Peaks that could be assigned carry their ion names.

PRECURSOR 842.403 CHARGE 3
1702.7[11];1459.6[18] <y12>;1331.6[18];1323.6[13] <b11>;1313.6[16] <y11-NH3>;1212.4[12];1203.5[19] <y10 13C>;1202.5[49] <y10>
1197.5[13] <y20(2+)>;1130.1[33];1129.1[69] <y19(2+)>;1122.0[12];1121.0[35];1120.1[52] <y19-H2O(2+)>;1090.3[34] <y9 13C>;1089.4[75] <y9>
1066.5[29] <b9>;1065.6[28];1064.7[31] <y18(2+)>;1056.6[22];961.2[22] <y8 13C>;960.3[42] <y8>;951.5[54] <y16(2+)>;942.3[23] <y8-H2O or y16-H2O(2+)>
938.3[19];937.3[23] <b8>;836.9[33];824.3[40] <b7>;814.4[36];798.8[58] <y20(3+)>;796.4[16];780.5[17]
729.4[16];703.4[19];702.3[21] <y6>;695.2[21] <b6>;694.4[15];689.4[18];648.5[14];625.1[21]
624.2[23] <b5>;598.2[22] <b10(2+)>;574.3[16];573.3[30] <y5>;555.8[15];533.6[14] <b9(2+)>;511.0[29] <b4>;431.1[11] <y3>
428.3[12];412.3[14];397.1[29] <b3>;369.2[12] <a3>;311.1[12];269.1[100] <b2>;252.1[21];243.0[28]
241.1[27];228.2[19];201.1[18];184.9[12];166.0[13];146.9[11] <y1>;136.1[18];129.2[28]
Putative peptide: MHQNIAELEEQLEEEEAARQK (very high)
PTMs: none | Theoretical neutral mass: 2524.1864 Da | Share of listed intensity explained: 61% | Source protein: Myosin-9 (myh9.S, A0A1L8GGP5) | Organism: Xenopus laevis | Observed mass: 2524.187 Da | Order not shown by the fragments: R19-Q20

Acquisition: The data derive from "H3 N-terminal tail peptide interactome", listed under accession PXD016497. Organism: Xenopus laevis. The proteins had been digested by trypsin. Setup: Orbitrap Fusion, HCD. Fragments were measured at unit resolution, so match them within 0.5 m/z.